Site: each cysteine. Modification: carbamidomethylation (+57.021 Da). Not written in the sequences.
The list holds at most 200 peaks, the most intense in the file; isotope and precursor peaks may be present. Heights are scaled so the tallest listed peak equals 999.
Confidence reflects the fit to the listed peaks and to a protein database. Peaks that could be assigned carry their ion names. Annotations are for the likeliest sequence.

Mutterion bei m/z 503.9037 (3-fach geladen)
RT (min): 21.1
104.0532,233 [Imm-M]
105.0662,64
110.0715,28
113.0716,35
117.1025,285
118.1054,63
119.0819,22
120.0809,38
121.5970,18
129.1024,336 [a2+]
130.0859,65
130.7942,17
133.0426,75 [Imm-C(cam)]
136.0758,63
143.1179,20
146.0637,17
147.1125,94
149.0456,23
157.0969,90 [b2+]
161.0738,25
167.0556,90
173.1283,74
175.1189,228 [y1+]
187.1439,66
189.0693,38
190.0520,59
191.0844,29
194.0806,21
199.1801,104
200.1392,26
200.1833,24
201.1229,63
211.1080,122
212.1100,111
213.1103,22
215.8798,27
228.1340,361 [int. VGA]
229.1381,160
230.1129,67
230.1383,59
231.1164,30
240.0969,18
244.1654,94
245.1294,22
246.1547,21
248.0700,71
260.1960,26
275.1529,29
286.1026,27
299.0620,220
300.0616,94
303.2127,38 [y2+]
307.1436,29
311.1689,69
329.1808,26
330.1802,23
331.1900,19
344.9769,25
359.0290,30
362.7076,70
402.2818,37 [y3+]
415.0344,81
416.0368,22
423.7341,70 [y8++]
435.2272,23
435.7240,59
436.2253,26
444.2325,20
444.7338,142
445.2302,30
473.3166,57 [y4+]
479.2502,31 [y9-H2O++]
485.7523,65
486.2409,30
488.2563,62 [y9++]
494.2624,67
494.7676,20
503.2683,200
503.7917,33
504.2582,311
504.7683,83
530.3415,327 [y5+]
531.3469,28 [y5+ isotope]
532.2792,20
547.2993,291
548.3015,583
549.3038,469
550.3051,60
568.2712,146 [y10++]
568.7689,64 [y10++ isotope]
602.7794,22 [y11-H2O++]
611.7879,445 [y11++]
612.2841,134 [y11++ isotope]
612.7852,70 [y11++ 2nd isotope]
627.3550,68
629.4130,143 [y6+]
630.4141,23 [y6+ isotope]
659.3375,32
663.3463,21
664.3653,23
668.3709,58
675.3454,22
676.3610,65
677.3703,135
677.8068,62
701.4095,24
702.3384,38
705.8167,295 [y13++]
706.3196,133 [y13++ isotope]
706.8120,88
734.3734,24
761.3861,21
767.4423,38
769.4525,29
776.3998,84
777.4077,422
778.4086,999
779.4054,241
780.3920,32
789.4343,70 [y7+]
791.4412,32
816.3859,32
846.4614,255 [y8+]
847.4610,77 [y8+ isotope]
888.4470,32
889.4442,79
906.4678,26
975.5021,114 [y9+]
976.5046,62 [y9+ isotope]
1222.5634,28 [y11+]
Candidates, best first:
1. VGMSCEGCVGAVKR 99%
Calculated monoisotopic mass: 1508.6898 Da | Error: -0.3 ppm | Backbone bonds with an ion: 13 of 13 | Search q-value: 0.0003 | Neutral mass: 1508.689 Da

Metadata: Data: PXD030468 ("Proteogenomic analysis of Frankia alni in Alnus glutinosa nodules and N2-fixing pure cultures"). Recorded for this sample: organism: Frankia alni; strain: ACN14a. The protein sample was treated with trypsin for digestion. Acquisition instrument: Q Exactive HF.